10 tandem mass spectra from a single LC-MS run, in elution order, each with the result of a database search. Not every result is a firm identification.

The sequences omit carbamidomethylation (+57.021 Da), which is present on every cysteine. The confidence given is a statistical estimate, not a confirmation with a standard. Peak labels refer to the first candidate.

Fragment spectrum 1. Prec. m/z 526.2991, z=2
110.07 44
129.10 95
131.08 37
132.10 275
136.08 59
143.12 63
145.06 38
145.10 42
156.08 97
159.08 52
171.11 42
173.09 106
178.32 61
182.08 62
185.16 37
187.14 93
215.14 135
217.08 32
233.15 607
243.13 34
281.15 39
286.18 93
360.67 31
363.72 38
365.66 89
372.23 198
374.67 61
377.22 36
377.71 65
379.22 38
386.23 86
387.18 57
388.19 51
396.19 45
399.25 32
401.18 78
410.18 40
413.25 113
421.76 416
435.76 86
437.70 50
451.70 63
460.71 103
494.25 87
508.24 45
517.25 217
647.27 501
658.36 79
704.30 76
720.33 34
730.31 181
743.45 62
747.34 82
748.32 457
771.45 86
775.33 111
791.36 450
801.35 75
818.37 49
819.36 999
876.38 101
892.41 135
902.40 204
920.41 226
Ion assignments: none made
Candidate: none found

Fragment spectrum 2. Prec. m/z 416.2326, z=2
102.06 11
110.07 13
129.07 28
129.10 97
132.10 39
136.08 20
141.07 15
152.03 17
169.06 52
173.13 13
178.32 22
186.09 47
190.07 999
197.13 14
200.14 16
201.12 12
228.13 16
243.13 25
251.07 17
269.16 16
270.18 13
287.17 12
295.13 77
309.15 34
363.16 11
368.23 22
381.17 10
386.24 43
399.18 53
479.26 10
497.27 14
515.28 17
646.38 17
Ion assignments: y1 +L 132.10, b2 +KA 200.14, b3 +S 287.17, b4 +V 386.24, y2-H2O 243.13, b3-H2O 269.16, b4-H2O 368.23, imm E 102.06
Candidate: KASVNAEL, fair

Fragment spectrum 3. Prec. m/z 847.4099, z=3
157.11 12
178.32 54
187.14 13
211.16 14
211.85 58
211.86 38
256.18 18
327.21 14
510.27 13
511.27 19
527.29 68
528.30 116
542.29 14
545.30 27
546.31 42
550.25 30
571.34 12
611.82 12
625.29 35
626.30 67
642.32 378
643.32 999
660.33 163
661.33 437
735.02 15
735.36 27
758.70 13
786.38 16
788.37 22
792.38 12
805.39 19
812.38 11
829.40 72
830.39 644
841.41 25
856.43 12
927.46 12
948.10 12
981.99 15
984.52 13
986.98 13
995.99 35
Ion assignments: y5 550.25, b8 856.43, b9 +K 984.52, b11^2 +TH 611.82, b17^2 927.46, b18^2 +H 995.99, b18-H2O^2 986.98, prec-H2O^3 841.41
Candidate: TRQNGEAVKTHTNISESHPN(+0.98)ATF, tentative

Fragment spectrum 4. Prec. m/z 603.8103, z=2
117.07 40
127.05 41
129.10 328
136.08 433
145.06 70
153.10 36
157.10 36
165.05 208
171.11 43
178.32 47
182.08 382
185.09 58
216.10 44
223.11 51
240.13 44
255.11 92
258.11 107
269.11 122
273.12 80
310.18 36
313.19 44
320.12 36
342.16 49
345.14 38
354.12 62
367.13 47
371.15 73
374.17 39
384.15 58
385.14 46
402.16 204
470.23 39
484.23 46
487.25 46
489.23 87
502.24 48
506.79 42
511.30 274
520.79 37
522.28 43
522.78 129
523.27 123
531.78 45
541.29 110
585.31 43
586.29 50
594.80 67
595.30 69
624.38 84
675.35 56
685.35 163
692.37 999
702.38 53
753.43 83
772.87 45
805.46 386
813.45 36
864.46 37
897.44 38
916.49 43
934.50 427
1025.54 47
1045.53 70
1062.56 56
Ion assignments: y1 +Y 182.08, y2 +K 310.18, y5 +PRE 692.37, y6 +L 805.46, y7 +E 934.50, y8 +Q 1062.56, y8^2 531.78, b2 +GS 145.06, b3 +Q 273.12, b4 +E 402.16, b8 897.44, b9 +K 1025.54, y5-NH3 675.35, y7-H2O 916.49, y8-NH3 1045.53, y8-H2O^2 522.78, y8-NH3^2 523.27, b2-H2O 127.05, b3-H2O 255.11, b4-H2O 384.15, b4-NH3 385.14, a2 117.07, a4 374.17, prec-H2O^2 594.80, int SQ 216.10, int QE 258.11, int SQE 345.14, int PREK 511.30, imm Y 136.08, prec-H2O^2 13C 595.30
Candidate: GSQELPREKY, firm
Backbone bonds with an ion: 6 of 9
Stretches of unproven order: G1-S2, P6-E8

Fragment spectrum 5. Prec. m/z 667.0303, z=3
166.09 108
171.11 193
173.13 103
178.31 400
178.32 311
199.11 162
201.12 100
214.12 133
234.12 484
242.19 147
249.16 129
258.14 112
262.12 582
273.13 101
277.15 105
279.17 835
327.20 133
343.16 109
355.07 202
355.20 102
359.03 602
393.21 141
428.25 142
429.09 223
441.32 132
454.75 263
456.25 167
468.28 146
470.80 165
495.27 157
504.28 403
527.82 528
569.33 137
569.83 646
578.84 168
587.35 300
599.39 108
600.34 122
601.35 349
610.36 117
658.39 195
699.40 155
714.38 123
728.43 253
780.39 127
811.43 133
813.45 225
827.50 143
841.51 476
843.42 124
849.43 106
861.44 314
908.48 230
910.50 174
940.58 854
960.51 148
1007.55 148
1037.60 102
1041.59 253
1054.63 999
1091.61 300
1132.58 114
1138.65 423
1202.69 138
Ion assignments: y9 1041.59, y10 +P 1138.65, y10^2 569.83, b2 +TP 199.11, b4 +SG 343.16, b5 +I 456.25, b6 +L 569.33, b8 +YE 861.44, y7-H2O^2 428.25, b7-H2O 714.38, b8-H2O 843.42, a2 171.11, a3 258.14
Candidate: TPSGILYEPPAEKEQKVL, good
Backbone bonds with an ion: 6 of 17
Stretches of unproven order: T1-P2, S3-G4, Y7-E8, P10-L18

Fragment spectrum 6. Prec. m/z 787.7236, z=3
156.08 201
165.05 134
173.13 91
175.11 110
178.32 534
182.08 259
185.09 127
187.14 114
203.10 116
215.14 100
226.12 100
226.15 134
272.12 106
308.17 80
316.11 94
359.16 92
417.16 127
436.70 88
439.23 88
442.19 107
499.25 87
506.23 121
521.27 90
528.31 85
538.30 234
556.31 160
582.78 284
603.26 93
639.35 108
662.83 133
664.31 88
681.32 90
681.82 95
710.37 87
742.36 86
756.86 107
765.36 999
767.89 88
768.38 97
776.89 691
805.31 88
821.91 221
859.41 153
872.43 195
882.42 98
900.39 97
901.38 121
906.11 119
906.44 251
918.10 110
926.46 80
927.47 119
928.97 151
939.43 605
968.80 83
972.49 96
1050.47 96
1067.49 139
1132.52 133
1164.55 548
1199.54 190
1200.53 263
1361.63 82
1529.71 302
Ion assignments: y1 +H 156.08, y2 +C 316.11, y3 +T 417.16, y5 +SV 603.26, y8 +AGK 859.41, y9 +L 972.49, y10 +C 1132.52, y12 +TQ 1361.63, y12^2 681.32, y14 +PA 1529.71, y14^2 765.36, y15^2 +L 821.91, y16^2 +T 872.43, y17^2 +L 928.97, b2 +TT 203.10, b2-H2O 185.09, b3-H2O 272.12, b4-H2O 359.16, a2 175.11, y12^2 13C 681.82
Candidate: TTSSQLTLPATQCLAGKSVTCH, firm
Backbone bonds with an ion: 13 of 21
Stretches of unproven order: S3-Q5, P9-A10, T11-Q12, A15-K17, S18-V19

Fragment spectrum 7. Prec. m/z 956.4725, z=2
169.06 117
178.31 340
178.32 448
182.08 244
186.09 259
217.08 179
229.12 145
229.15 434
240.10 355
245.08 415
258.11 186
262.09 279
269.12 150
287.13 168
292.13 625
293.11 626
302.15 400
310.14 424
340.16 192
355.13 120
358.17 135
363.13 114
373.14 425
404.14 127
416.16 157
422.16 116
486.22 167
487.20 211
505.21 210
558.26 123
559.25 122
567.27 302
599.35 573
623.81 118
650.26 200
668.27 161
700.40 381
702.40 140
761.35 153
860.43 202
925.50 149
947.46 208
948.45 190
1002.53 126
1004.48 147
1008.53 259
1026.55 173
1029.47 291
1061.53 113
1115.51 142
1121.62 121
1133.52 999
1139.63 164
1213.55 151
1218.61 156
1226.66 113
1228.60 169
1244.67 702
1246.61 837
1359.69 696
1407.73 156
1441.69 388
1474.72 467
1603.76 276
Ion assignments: y7 702.40, y12 1244.67, y13 +Y 1407.73, b2 +TC 262.09, b3 +T 363.13, b5 +AA 505.21, b6 +Y 668.27, y12-H2O 1226.66, b4-H2O 416.16, b5-H2O 487.20, b6-H2O 650.26, prec-H2O^2 947.46
Candidate: TCTAAYPESKTPLTATLS, good
Backbone bonds with an ion: 5 of 17
Stretches of unproven order: T1-C2, P7-T11, P12-S18

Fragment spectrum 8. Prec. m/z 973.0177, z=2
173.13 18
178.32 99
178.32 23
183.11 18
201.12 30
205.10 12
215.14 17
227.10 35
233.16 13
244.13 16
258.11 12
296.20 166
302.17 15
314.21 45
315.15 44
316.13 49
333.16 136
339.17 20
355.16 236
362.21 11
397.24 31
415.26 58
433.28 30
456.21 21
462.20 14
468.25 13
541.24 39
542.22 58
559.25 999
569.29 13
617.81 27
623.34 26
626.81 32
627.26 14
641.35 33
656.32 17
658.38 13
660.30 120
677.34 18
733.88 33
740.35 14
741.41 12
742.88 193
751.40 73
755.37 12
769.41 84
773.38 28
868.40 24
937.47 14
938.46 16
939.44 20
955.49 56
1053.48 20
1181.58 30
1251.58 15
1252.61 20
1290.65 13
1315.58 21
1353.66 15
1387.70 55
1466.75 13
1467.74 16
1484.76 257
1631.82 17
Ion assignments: y12 1290.65, y13 +P 1387.70, y14 +P 1484.76, y14^2 742.88, y15 +F 1631.82, b2 +VT 201.12, b3 +L 314.21, y2-H2O 215.14, y4-NH3 415.26, y14-H2O 1466.75, y14-NH3 1467.74, y14-H2O^2 733.88, b2-H2O 183.11, b3-H2O 296.20, a2 173.13, int TLF 362.21, int PPSSEE 627.26
Candidate: VTLFPPSSEELQANKATL, good
Backbone bonds with an ion: 5 of 17
Stretches of unproven order: V1-T2, S7-L18

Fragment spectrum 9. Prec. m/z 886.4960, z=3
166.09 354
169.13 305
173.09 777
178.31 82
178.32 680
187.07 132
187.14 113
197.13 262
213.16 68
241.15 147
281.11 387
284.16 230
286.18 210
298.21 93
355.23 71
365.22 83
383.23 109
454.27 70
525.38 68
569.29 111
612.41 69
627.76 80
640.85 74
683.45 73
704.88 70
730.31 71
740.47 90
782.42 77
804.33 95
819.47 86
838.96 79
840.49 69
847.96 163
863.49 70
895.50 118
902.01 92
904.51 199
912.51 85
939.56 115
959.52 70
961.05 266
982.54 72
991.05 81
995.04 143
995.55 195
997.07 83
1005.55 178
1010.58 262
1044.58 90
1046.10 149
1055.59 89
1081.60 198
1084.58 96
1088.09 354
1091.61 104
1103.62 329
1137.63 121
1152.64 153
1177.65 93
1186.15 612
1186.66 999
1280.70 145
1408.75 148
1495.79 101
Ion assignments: y1 +F 166.09, y2 +D 281.11, y11 1091.61, y18^2 902.01, y19^2 +D 959.52, y20^2 +A 995.04, y21^2 +V 1044.58, y22^2 +S 1088.09, y23^2 +V 1137.63, y24^2 +P 1186.15, b2 +TA 173.09, b3 +L 286.18, b4 +P 383.23, y24-NH3^2 1177.65, b4-H2O 365.22, b18-NH3^2 838.96, a4 355.23, int PVS 284.16, int ALL 298.21, int PVSVA 454.27, int PVSVAD 569.29, y20^2 13C 995.55, y24^2 13C 1186.66
Candidate: TALPVSVADGRISVAQGASKALLVADF with an M+1 precursor, good
Backbone bonds with an ion: 11 of 26
Stretches of unproven order: T1-A2, G10-Q16, G17-A25

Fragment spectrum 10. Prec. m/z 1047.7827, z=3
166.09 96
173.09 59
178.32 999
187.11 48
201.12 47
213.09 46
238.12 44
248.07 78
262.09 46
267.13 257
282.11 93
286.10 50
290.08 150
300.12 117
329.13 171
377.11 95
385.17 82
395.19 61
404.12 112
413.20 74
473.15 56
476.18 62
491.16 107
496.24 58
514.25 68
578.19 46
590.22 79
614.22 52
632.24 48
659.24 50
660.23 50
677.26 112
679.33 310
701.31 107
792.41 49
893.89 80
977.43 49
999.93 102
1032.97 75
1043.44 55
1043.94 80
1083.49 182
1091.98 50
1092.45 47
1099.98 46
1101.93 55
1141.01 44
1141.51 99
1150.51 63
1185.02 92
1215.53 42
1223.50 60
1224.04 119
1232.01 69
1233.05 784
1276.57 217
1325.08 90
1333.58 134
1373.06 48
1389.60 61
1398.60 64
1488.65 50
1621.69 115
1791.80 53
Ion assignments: y1 +F 166.09, y2 +T 267.13, y6 679.33, y7 +L 792.41, y9 +D(+37.95)F 1092.45, y14 1621.69, y16 +AV 1791.80, b2 +VS 187.11, b4 +CE 476.18, b5 +N 590.22, b6 +S 677.26, b3-H2O 329.13, b6-H2O 659.24, b6-NH3 660.23, int PSD-H2O 282.11, int PSD 300.12, int SCE 377.11, int CEN 404.12, int LPDS 413.20, int SCEN 491.16, int PDSIT 514.25
Candidate: VSCENSPSDTSSVAVGCLAQDFLPDSITF, carrying a calcium ion in place of two protons (+37.947 Da) at an undetermined site, tentative

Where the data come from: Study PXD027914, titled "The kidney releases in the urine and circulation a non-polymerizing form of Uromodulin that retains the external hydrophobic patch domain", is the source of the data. Taxonomy: Homo sapiens. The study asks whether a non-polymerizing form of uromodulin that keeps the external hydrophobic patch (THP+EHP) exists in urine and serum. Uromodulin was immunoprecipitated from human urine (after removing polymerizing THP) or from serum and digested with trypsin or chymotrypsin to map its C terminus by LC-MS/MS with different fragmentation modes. Recorded for this sample: method: Orbitrap Fusion Lumos, chymotrypsin digest, EThcD. For digestion, chymotrypsin was used. The spectra were recorded with HCD fragmentation.